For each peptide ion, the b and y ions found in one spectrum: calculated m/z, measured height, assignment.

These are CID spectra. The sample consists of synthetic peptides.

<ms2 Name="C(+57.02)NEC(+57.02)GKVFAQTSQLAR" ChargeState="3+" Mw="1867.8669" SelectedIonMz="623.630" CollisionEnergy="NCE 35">
<mz>244.15 246.16 275.08 338.19 359.24 375.14 402.22 404.12 424.67 437.74 487.30 498.21 511.27 533.73 560.81 564.15 574.33 597.76 648.28 653.37 675.38 691.79 733.38 749.27 755.82 797.90 803.44 812.37 848.34 854.93 874.47 995.41 1021.54 1066.44 1194.50</mz>
<intensity>3 11 16 5 13 5 18 21 11 8 29 18 13 13 5 24 87 55 37 37 100 13 89 16 11 97 63 26 39 3 39 21 11 11 3</intensity>
<label>"y4(2+)" "y2" "b2" "y6(2+)" "y3" "b6(2+)" "y7(2+)" "b3" "b7(2+)" "y8(2+)" "y4" "b8(2+)" "y9(2+)" "b9(2+)" "y10(2+)" "b4" "y5" "b10(2+)" "b11(2+)" "y12(2+)" "y6" "b12(2+)" "y13(2+)" "b6" "b13(2+)" "y14(2+)" "y7" "b14(2+)" "b7" "y15(2+)" "y8" "b8" "y9" "b9" "b10"</label>
</ms2>

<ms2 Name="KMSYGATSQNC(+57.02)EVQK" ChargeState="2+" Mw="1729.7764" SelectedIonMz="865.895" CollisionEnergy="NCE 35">
<mz>260.14 275.17 347.17 370.18 374.24 413.69 477.72 496.73 503.28 510.24 534.74 547.25 567.26 582.77 611.28 614.76 638.30 663.31 679.28 692.81 728.81 736.33 739.34 777.36 792.84 801.85 826.38 905.41 954.43 992.45 1068.48 1093.49 1164.53 1221.55 1228.51 1357.55 1384.62 1456.62 1471.65 1584.68 1602.69</mz>
<intensity>5 8 10 1 14 2 1 2 15 18 2 2 13 4 5 4 37 32 5 12 7 10 31 52 14 36 17 23 26 100 24 94 38 87 13 35 34 66 60 27 26</intensity>
<label>"b2" "y2" "b3" "b7(2+)" "y3" "b8(2+)" "b9(2+)" "y8(2+)" "y4" "b4" "b10(2+)" "y9(2+)" "b5" "y10(2+)" "y11(2+)" "b11(2+)" "b6" "y5" "b12(2+)" "y12(2+)" "b13(2+)" "y13(2+)" "b7" "y6" "b14(2+)" "y14(2+)" "b8" "y7" "b9" "y8" "b10" "y9" "y10" "y11" "b11" "b12" "y12" "b13" "y13" "b14" "y14"</label>
</ms2>

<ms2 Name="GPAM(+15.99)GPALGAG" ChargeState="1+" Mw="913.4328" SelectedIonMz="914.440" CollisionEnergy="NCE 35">
<mz>373.15 430.18 485.27 542.29 598.27 689.33 711.35 760.37 768.37 839.41 857.42</mz>
<intensity>4 4 15 25 14 16 100 7 22 58 27</intensity>
<label>"b4" "b5" "y6" "y7" "b7" "y8" "b8" "y9" "b9" "b10" "y10"</label>
</ms2>

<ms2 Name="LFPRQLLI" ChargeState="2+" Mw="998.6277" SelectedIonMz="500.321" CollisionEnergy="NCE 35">
<mz>245.19 261.16 358.27 370.24 378.23 434.77 443.78 486.33 642.43 739.48 755.46 868.54 886.55</mz>
<intensity>16 27 11 34 7 100 37 37 16 74 16 26 4</intensity>
<label>"y2" "b2" "y3" "y6(2+)" "b6(2+)" "b7(2+)" "y7(2+)" "y4" "y5" "y6" "b6" "b7" "y7"</label>
</ms2>

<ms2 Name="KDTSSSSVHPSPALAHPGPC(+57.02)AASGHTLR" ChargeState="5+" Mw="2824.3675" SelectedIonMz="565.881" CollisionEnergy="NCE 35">
<mz>175.12 216.61 244.13 263.66 288.20 292.17 303.64 335.69 345.18 357.18 371.20 371.84 389.25 396.69 404.19 406.72 408.54 427.87 432.21 454.22 465.22 477.90 486.74 489.25 513.75 515.60 519.24 526.31 535.26 539.28 557.26 571.63 583.33 586.29 600.64 605.79 606.27 612.30 618.64 632.99 641.31 670.36 671.99 678.67 680.83 693.30 695.67 697.85 711.70 716.35 719.34 733.37 740.71 741.40 748.36 767.36 769.72 772.89 792.37 798.73 801.90 808.41 812.44 813.05 827.74 856.94 900.45 929.43 948.98 972.47 1017.51 1223.59</mz>
<intensity>2 3 3 4 3 3 1 6 1 4 3 2 12 2 2 2 74 1 2 3 31 2 3 1 6 7 7 15 51 11 39 22 10 6 6 3 3 100 4 37 4 34 23 11 10 7 11 10 6 4 17 41 3 10 4 7 6 2 20 6 36 3 6 2 30 28 6 9 6 2 1 2</intensity>
<label>"y1" "b4(2+)" "b2" "y4(2+)" "y2" "y5(2+)" "b6(2+)" "y6(2+)" "b3" "y10(3+)" "y7(2+)" "b11(3+)" "y3" "b8(2+)" "b12(3+)" "y8(2+)" "y12(3+)" "b13(3+)" "b4" "y13(3+)" "b9(2+)" "y14(3+)" "y9(2+)" "b15(3+)" "b10(2+)" "y15(3+)" "b5" "y4" "y10(2+)" "y16(3+)" "b11(2+)" "y17(3+)" "y5" "b18(3+)" "y18(3+)" "b12(2+)" "b6" "y12(2+)" "b19(3+)" "y19(3+)" "b13(2+)" "y6" "b20(3+)" "y20(3+)" "y13(2+)" "b7" "b21(3+)" "b14(2+)" "y21(3+)" "y14(2+)" "b22(3+)" "b15(2+)" "y22(3+)" "y7" "b23(3+)" "b24(3+)" "y23(3+)" "y15(2+)" "b8" "y24(3+)" "b16(2+)" "y16(2+)" "y8" "b25(3+)" "y25(3+)" "y17(2+)" "y18(2+)" "b9" "y19(2+)" "y9" "y20(2+)" "y12"</label>
</ms2>

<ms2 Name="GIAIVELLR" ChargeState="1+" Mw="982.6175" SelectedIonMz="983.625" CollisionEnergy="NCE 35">
<mz>288.20 355.23 401.29 454.30 530.33 583.34 629.40 696.43 742.48 809.51 813.52 926.60</mz>
<intensity>3 19 64 13 10 100 14 86 13 24 23 9</intensity>
<label>"y2" "b4" "y3" "b5" "y4" "b6" "y5" "b7" "y6" "b8" "y7" "y8"</label>
</ms2>

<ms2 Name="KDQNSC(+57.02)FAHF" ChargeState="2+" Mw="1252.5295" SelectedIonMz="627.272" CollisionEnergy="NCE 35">
<mz>244.13 303.15 372.19 374.18 441.68 476.20 486.23 505.71 521.25 544.73 563.22 573.26 681.28 733.29 768.31 880.36 882.36 951.40 1010.41 1088.46 1125.44</mz>
<intensity>3 19 1 5 2 1 4 1 7 100 1 3 7 3 9 8 8 60 8 2 25</intensity>
<label>"b2" "y2" "b3" "y3" "y7(2+)" "b8(2+)" "b4" "y8(2+)" "y4" "b9(2+)" "y9(2+)" "b5" "y5" "b6" "y6" "b7" "y7" "b8" "y8" "b9" "y9"</label>
</ms2>

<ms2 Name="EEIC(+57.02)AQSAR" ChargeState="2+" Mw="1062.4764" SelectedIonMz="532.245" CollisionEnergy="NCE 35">
<mz>175.12 231.13 246.16 259.09 333.19 346.66 372.18 403.20 461.25 603.24 692.31 731.30 805.40 818.33 889.37</mz>
<intensity>11 3 18 13 100 29 8 73 60 4 76 6 25 2 2</intensity>
<label>"y1" "y4(2+)" "y2" "b2" "y3" "y6(2+)" "b3" "y7(2+)" "y4" "b5" "y6" "b6" "y7" "b7" "b8"</label>
</ms2>

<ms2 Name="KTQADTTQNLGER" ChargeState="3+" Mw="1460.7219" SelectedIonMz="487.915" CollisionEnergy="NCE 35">
<mz>175.12 230.15 237.64 294.66 304.16 323.16 358.21 361.18 373.69 409.21 429.25 437.72 459.74 474.27 494.74 517.25 544.27 551.28 552.77 579.79 588.31 616.80 644.31 645.32 667.32 716.37 746.37 874.43 988.47</mz>
<intensity>3 2 2 7 4 2 13 100 9 5 35 27 8 19 5 6 7 67 5 5 48 2 4 6 2 11 13 6 3</intensity>
<label>"y1" "b2" "y4(2+)" "y5(2+)" "y2" "b6(2+)" "b3" "y3" "b7(2+)" "y7(2+)" "b4" "b8(2+)" "y8(2+)" "y4" "b9(2+)" "y9(2+)" "b5" "b10(2+)" "y10(2+)" "b11(2+)" "y5" "y11(2+)" "b12(2+)" "b6" "y12(2+)" "y6" "b7" "b8" "b9"</label>
</ms2>

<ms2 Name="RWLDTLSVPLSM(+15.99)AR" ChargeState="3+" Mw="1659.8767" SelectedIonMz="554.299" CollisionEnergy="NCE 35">
<mz>246.16 336.68 345.68 393.19 395.22 436.73 438.73 480.22 486.27 534.80 545.80 591.34 593.31 634.85 672.35 690.36 708.37 785.43 789.43 872.46 876.46 971.53</mz>
<intensity>3 2 58 6 4 3 2 7 20 3 2 2 3 3 2 100 4 3 2 5 2 20</intensity>
<label>"y2" "b5(2+)" "y6(2+)" "y3" "y7(2+)" "b7(2+)" "y8(2+)" "y4" "b8(2+)" "b9(2+)" "y10(2+)" "b10(2+)" "y5" "b11(2+)" "b5" "y6" "b12(2+)" "b6" "y7" "b7" "y8" "b8"</label>
</ms2>

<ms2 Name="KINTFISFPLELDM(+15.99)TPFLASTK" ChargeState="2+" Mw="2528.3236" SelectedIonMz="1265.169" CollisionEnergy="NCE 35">
<mz>406.23 519.31 604.35 717.43 763.43 804.46 864.48 906.96 951.53 1006.02 1011.52 1048.58 1062.56 1126.54 1144.58 1161.67 1192.12 1201.12 1239.63 1290.71 1368.67 1403.79 1481.76 1518.82 1578.81 1665.86 1725.88 1766.90 1812.91 1925.99</mz>
<intensity>4 2 4 18 19 11 5 2 53 2 21 4 5 12 4 9 2 2 16 9 7 11 4 21 100 4 23 11 39 14</intensity>
<label>"y4" "y5" "b5" "b6" "y7" "b7" "y8" "y16(2+)" "b8" "b17(2+)" "y9" "b9" "b18(2+)" "y10" "y20(2+)" "b10" "b21(2+)" "y21(2+)" "y11" "b11" "y12" "b12" "y13" "b13" "y14" "b14" "y15" "b15" "y16" "y17"</label>
</ms2>

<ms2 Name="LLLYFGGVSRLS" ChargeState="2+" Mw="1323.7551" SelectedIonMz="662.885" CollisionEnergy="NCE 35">
<mz>219.13 227.18 340.26 375.24 462.27 493.26 503.32 549.80 553.82 561.34 606.34 610.36 618.36 650.39 675.38 707.41 764.43 822.45 863.50 950.53 985.51 1098.59 1106.64</mz>
<intensity>2 7 6 6 14 2 12 11 50 13 24 100 15 8 26 4 2 26 12 5 18 12 20</intensity>
<label>"y2" "b2" "b3" "y3" "y4" "y9(2+)" "b4" "y10(2+)" "b10(2+)" "y5" "y11(2+)" "b11(2+)" "y6" "b5" "y7" "b6" "b7" "y8" "b8" "b9" "y9" "y10" "b10"</label>
</ms2>

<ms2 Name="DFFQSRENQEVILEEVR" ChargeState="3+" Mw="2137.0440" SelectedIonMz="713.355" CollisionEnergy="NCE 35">
<mz>263.10 274.19 379.72 391.19 403.23 410.17 429.26 455.71 493.78 512.73 532.27 538.23 557.81 576.76 614.83 625.26 641.28 645.36 679.35 690.81 747.35 757.40 758.44 781.36 800.92 803.90 857.51 864.95 868.42 910.41 932.94 938.48 982.47 986.55 1024.45 1114.61 1152.51 1281.55 1380.62</mz>
<intensity>3 7 4 1 11 5 3 2 2 4 41 4 6 10 8 9 61 73 11 100 54 12 63 10 15 43 34 11 17 7 12 21 16 10 4 2 2 3 3</intensity>
<label>"b2" "y2" "y6(2+)" "b6(2+)" "y3" "b3" "y7(2+)" "b7(2+)" "y8(2+)" "b8(2+)" "y4" "b4" "y9(2+)" "b9(2+)" "y10(2+)" "b5" "b10(2+)" "y5" "y11(2+)" "b11(2+)" "b12(2+)" "y12(2+)" "y6" "b6" "y13(2+)" "b13(2+)" "y7" "y14(2+)" "b14(2+)" "b7" "b15(2+)" "y15(2+)" "b16(2+)" "y8" "b8" "y9" "b9" "b10" "b11"</label>
</ms2>

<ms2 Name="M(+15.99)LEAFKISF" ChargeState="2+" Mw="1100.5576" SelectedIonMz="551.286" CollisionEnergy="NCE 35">
<mz>166.09 253.12 261.13 366.20 368.69 390.17 425.23 461.21 468.75 477.77 494.30 608.27 641.37 712.40 736.37 841.45 849.45 936.49 954.53</mz>
<intensity>14 48 49 10 2 58 3 27 32 3 43 33 52 92 16 100 78 51 7</intensity>
<label>"y1" "y2" "b2" "y3" "b6(2+)" "b3" "b7(2+)" "b4" "b8(2+)" "y8(2+)" "y4" "b5" "y5" "y6" "b6" "y7" "b7" "b8" "y8"</label>
</ms2>